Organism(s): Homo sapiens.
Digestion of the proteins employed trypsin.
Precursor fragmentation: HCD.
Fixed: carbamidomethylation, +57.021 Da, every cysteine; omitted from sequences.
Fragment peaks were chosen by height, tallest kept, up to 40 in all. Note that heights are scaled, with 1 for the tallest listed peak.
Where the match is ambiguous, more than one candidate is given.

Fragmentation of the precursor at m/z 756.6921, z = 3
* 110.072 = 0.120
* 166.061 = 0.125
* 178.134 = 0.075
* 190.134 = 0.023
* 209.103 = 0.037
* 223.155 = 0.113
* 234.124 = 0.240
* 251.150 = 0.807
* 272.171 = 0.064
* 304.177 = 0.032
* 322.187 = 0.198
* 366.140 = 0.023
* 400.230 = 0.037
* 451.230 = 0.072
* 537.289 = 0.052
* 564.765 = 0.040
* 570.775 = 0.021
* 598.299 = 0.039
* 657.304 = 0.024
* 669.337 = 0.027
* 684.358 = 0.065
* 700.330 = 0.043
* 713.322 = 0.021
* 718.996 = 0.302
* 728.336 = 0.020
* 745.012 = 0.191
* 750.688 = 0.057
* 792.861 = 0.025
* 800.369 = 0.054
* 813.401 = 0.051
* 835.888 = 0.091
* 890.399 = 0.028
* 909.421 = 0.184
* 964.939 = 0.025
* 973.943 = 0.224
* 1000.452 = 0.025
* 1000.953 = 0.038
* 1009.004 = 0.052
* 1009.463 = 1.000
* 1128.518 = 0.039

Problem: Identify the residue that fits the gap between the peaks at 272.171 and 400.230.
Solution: Spacing 128.059 -> glutamine (Q), residue mass 128.059.

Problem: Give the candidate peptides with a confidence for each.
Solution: LHAEFAAERDWEQ[Deamidated]FHQPR
Confidence in the match: almost certain

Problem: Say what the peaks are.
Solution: imm H = 110.072 | int HA = 209.103 | a2 = 223.155 | b2 = 251.150 | y2 = 272.171 | b3-H2O = 304.177 | b3 = 322.187 | y3 = 400.230 | b4 = 451.230 | y4 = 537.289 | y8(2+) = 564.765 | b10(2+) = 570.775 | b5 = 598.299 | b6 = 669.337 | y5 = 684.358 | y10(2+) = 700.330 | y17(3+) = 718.996 | b12(2+) = 728.336 | p-H2O(3+) = 750.688 | b13(2+) = 792.861 | y12(2+) = 800.369 | y6 = 813.401 | y13(2+) = 835.888 | y14(2+) = 909.421 | y15-H2O(2+) = 964.939 | y15(2+) = 973.943 | y16-H2O(2+) = 1000.452 | y16-NH3(2+) = 1000.953 | y16(2+) = 1009.463 | y8 = 1128.518